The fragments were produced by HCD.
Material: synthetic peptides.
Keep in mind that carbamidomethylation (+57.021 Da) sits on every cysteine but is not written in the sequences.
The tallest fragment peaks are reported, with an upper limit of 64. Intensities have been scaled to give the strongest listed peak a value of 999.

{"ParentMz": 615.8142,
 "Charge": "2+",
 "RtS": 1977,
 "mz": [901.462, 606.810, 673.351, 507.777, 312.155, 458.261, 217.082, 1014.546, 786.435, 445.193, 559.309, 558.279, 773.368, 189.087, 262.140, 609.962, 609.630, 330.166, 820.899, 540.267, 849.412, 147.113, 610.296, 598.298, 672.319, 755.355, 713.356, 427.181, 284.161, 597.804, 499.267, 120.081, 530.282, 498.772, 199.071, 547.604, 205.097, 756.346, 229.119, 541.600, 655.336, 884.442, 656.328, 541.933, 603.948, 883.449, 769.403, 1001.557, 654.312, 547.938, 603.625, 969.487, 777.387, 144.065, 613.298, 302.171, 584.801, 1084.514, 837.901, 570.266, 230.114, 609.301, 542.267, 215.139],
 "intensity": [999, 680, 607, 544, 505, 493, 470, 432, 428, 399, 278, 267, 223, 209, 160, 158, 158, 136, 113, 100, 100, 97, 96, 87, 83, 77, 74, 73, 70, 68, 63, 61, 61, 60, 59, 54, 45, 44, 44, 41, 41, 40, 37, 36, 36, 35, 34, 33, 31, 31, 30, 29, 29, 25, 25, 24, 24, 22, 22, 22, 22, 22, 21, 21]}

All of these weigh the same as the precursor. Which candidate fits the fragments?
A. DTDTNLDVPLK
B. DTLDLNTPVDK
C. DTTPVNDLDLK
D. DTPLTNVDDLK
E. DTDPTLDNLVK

DTLDLNTPVDK, option B.

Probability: 99%
Assignments: y8 901.462, precursor-H2O²⁺ 606.810, y6 673.351, y9²⁺ 507.777, b3-H2O 312.155, y4 458.261, b2 217.082, y9 1014.546, y7 786.435, b4 445.193, y5 559.309, b5 558.279, b7 773.368, a2 189.087, y2 262.140, b3 330.166, b5-H2O 540.267, y1 147.113, b6 672.319, b7-H2O 755.355, b4-H2O 427.181, y9-NH3²⁺ 499.267, a5 530.282, y9-H2O²⁺ 498.772, b2-H2O 199.071, b7-NH3 756.346, internal-LD 229.119, y6-H2O 655.336, y8-NH3 884.442, y6-NH3 656.328, y8-H2O 883.449, y7-NH3 769.403, b6-H2O 654.312, b9 969.487, a3 302.171, b10 1084.514, internal-TL 215.139